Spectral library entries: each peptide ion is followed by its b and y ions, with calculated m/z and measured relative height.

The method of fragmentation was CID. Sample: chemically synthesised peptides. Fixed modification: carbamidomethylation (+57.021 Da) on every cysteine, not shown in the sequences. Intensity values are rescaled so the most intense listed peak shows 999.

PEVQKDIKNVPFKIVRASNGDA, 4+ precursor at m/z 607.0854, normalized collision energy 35
205.082 [13] y(2)
227.103 [49] b(2)
262.103 [5] y(3)
313.515 [2] b(8)^3
326.171 [16] b(3)
344.193 [5] y(10)^3
349.179 [34] b(6)^2
376.146 [12] y(4)
384.552 [3] b(10)^3
393.216 [12] y(11)^3
395.196 [5] y(8)^2
405.721 [15] b(7)^2
425.567 [2] y(12)^3
451.738 [35] y(9)^2
454.230 [31] b(4)
458.589 [4] y(13)^3
463.178 [15] y(5)
465.926 [18] b(12)^3
469.769 [44] b(8)^2
496.604 [18] y(14)^3
508.624 [117] b(13)^3
515.786 [46] y(10)^2
526.790 [45] b(9)^2
534.215 [50] y(6)
539.302 [43] y(15)^3
546.319 [161] b(14)^3
576.325 [90] b(10)^2
576.997 [608] y(16)^3
579.342 [108] b(15)^3
582.325 [79] b(5)
589.320 [248] y(11)^2
615.339 [22] y(17)^3
624.851 [22] b(11)^2
631.375 [45] b(16)^3
637.846 [88] y(12)^2
655.054 [78] b(17)^3
658.037 [67] y(18)^3
684.065 [134] b(18)^3
687.380 [111] y(13)^2
690.317 [93] y(7)
697.352 [276] b(6)
698.385 [268] b(12)^2
700.724 [104] y(19)^3
722.079 [141] b(19)^3
733.746 [333] y(20)^3
741.087 [247] b(20)^3
744.402 [190] y(14)^2
762.433 [83] b(13)^2
776.760 [224] y(21)^3
779.429 [999] b(21)^3
789.385 [119] y(8)
808.449 [98] y(15)^2
810.436 [55] b(7)
818.975 [18] b(14)^2
864.991 [65] y(16)^2
868.509 [13] b(15)^2
902.469 [71] y(9)
922.505 [40] y(17)^2
938.531 [8] b(8)
982.078 [1] b(17)^2
986.552 [25] y(18)^2
1025.594 [2] b(18)^2
1030.564 [13] y(10)
1050.582 [3] y(19)^2
1052.573 [6] b(9)
1082.615 [2] b(19)^2
1100.116 [1] y(20)^2
1151.642 [17] b(10)
1164.637 [1] y(21)^2
1168.640 [2] b(21)^2

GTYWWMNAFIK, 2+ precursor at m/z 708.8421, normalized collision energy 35
260.197 [69] y(2)
296.676 [2] y(5)^2
322.140 [67] b(3)
362.197 [1] y(6)^2
407.265 [190] y(3)
455.236 [9] y(7)^2
478.302 [136] y(4)
508.219 [200] b(4)
548.276 [81] y(8)^2
592.345 [338] y(5)
629.807 [475] y(9)^2
680.331 [72] y(10)^2
694.298 [246] b(5)
723.386 [591] y(6)
825.339 [151] b(6)
909.465 [999] y(7)
939.382 [33] b(7)
1010.419 [75] b(8)
1095.544 [440] y(8)
1157.487 [85] b(9)
1258.608 [47] y(9)
1270.571 [207] b(10)
1359.655 [1] y(10)

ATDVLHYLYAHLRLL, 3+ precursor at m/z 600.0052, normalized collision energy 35
173.092 [9] b(2)
201.147 [4] y(3)^2
245.186 [10] y(2)
257.689 [1] y(4)^2
288.119 [74] b(3)
319.169 [1] b(6)^2
326.219 [124] y(5)^2
361.737 [45] y(6)^2
387.187 [50] b(4)
400.701 [5] b(7)^2
401.287 [78] y(3)
443.269 [117] y(7)^2
457.243 [11] b(8)^2
499.811 [109] y(8)^2
500.271 [109] b(5)
514.371 [172] y(4)
538.774 [27] b(9)^2
574.293 [70] b(10)^2
581.343 [232] y(9)^2
637.330 [49] b(6)
642.822 [79] b(11)^2
649.872 [648] y(10)^2
651.430 [171] y(5)
699.364 [34] b(12)^2
706.414 [685] y(11)^2
722.467 [83] y(6)
755.948 [226] y(12)^2
777.415 [25] b(13)^2
800.394 [27] b(7)
813.462 [999] y(13)^2
833.957 [57] b(14)^2
863.986 [100] y(14)^2
885.531 [74] y(7)
913.478 [52] b(8)
998.615 [42] y(8)
1076.541 [31] b(9)
1147.578 [37] b(10)
1161.678 [38] y(9)
1298.737 [1] y(10)

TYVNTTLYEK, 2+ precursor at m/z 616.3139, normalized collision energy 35
265.118 [291] b(2)
276.155 [15] y(2)
327.179 [3] y(5)^2
364.187 [95] b(3)
377.703 [3] y(6)^2
439.219 [100] y(3)
478.230 [39] b(4)
484.258 [51] y(8)^2
552.303 [76] y(4)
565.790 [49] y(9)^2
579.277 [64] b(5)
653.350 [110] y(5)
680.325 [13] b(6)
754.398 [134] y(6)
793.409 [25] b(7)
868.441 [494] y(7)
956.472 [16] b(8)
967.509 [999] y(8)
1085.515 [30] b(9)
1130.573 [9] y(9)

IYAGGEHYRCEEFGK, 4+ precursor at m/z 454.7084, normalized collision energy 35
147.113 [1] y(1)
176.105 [1] y(3)^2
204.134 [1] y(2)
277.155 [48] b(2)
305.148 [1] y(5)^2
309.145 [1] y(7)^3
348.192 [4] b(3)
351.203 [5] y(3)
363.499 [1] y(8)^3
364.672 [2] b(7)^2
403.182 [1] b(10)^3
405.213 [1] b(4)
409.185 [4] y(9)^3
446.196 [20] b(11)^3
446.203 [20] b(8)^2
452.200 [1] y(10)^3
462.235 [1] b(5)
463.213 [2] y(7)^2
471.207 [7] y(11)^3
480.245 [1] y(4)
489.210 [2] b(12)^3
490.214 [63] y(12)^3
513.893 [999] y(13)^3
524.254 [1] b(9)^2
538.233 [2] b(13)^3
544.745 [9] y(8)^2
568.247 [489] y(14)^3
591.277 [1] b(6)
604.269 [1] b(10)^2
609.288 [1] y(5)
613.275 [8] y(9)^2
668.791 [1] b(11)^2
677.796 [2] y(10)^2
706.307 [12] y(11)^2
728.336 [1] b(7)
733.312 [1] b(12)^2
734.817 [57] y(12)^2
769.319 [1] y(6)
770.336 [11] y(13)^2
806.846 [1] b(13)^2
835.357 [1] b(14)^2
925.420 [1] y(7)

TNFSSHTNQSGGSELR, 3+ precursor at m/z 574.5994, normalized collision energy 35
175.119 [16] y(1)
209.126 [2] y(3)^2
216.098 [130] b(2)
252.642 [7] y(4)^2
281.153 [5] y(5)^2
288.203 [22] y(2)
309.664 [3] y(6)^2
337.648 [1] b(6)^2
353.180 [23] y(7)^2
363.166 [63] b(3)
388.172 [6] b(7)^2
417.209 [57] y(8)^2
417.246 [57] y(3)
445.194 [50] b(8)^2
450.198 [73] b(4)
474.231 [53] y(9)^2
504.278 [65] y(4)
509.223 [119] b(9)^2
524.755 [27] y(10)^2
537.230 [36] b(5)
552.739 [130] b(10)^2
561.299 [156] y(5)
581.250 [8] b(11)^2
593.284 [32] y(11)^2
609.760 [24] b(12)^2
618.321 [295] y(6)
636.800 [43] y(12)^2
653.276 [17] b(13)^2
674.289 [28] b(6)
680.316 [377] y(13)^2
705.353 [237] y(7)
717.798 [60] b(14)^2
753.850 [999] y(14)^2
774.340 [90] b(15)^2
775.337 [47] b(7)
810.872 [15] y(15)^2
833.411 [26] y(8)
889.380 [31] b(8)
947.454 [8] y(9)
1017.438 [11] b(9)
1048.502 [7] y(10)
1104.470 [2] b(10)
1218.513 [1] b(12)

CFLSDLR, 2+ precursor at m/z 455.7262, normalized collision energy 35
175.119 [38] y(1)
288.203 [450] y(2)
302.177 [22] y(5)^2
308.106 [465] b(2)
375.711 [11] y(6)^2
403.230 [135] y(3)
421.190 [353] b(3)
490.262 [681] y(4)
508.222 [41] b(4)
603.346 [999] y(5)
623.249 [229] b(5)
736.333 [19] b(6)
750.414 [26] y(6)

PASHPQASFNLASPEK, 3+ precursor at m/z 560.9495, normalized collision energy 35
169.097 [36] b(2)
187.108 [55] y(3)^2
197.098 [33] b(4)^2
256.129 [30] b(3)
266.142 [14] y(5)^2
276.155 [73] y(2)
309.653 [173] b(6)^2
345.172 [123] b(7)^2
373.208 [164] y(3)
379.706 [169] y(7)^2
393.188 [375] b(4)
453.240 [220] y(8)^2
460.240 [659] y(4)
462.222 [180] b(9)^2
490.241 [169] b(5)
519.244 [513] b(10)^2
531.277 [829] y(5)
532.275 [999] y(10)^2
575.786 [401] b(11)^2
596.304 [38] y(11)^2
611.304 [244] b(12)^2
618.299 [108] b(6)
644.361 [882] y(6)
644.830 [882] y(12)^2
689.337 [238] b(7)
703.347 [76] b(14)^2
713.360 [107] y(13)^2
756.876 [85] y(14)^2
758.404 [372] y(7)
767.868 [189] b(15)^2
776.369 [150] b(8)
792.394 [149] y(15)^2
905.473 [142] y(8)
923.437 [131] b(9)
992.505 [87] y(9)
1037.480 [84] b(10)
1063.542 [79] y(10)
1150.564 [9] b(11)
1288.653 [9] y(12)